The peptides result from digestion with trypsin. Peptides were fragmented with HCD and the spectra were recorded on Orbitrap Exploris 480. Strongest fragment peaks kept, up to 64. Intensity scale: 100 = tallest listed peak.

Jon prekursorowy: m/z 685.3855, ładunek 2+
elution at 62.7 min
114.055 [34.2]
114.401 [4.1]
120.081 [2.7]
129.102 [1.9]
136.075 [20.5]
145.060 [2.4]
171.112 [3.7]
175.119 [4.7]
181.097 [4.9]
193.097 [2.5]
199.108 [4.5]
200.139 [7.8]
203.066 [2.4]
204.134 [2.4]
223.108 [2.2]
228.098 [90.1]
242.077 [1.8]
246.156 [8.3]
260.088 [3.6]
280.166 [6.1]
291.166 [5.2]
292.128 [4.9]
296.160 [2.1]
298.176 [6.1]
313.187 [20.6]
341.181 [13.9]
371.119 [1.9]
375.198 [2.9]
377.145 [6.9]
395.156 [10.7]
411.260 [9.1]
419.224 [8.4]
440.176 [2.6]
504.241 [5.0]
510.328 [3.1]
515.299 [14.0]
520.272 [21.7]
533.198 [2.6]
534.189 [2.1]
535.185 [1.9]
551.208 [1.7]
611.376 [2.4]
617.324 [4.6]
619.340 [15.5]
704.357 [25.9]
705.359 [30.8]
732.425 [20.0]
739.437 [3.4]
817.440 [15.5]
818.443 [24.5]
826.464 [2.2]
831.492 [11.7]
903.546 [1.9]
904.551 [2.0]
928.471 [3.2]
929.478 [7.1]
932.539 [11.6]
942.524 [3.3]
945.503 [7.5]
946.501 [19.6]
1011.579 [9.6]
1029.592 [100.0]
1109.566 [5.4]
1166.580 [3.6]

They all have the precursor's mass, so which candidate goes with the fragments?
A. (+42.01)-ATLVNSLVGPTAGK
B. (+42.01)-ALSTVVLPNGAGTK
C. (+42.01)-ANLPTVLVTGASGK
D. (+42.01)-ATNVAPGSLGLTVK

Result: C, (+42.01)-ANLPTVLVTGASGK.

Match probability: 99%
Interpreted peaks: 204.134 [y2], 291.166 [y3], 419.224 [y5], 520.272 [y6], 619.340 [y7], 732.425 [y8], 831.492 [y9], 932.539 [y10], 1029.592 [y11], 515.299 [y11(2+)], 114.055 [b1], 228.098 [b2], 341.181 [b3], 129.102 [y1-18], 1011.579 [y11-18], 313.187 [a3], 145.060 [internal-SG], 171.112 [internal-PT-28], 181.097 [internal-PT-18], 199.108 [internal-PT], 280.166 [internal-PTV-18], 298.176 [internal-PTV], 411.260 [internal-LPTV], 510.328 [internal-PTVLV], 611.376 [internal-PTVLVT]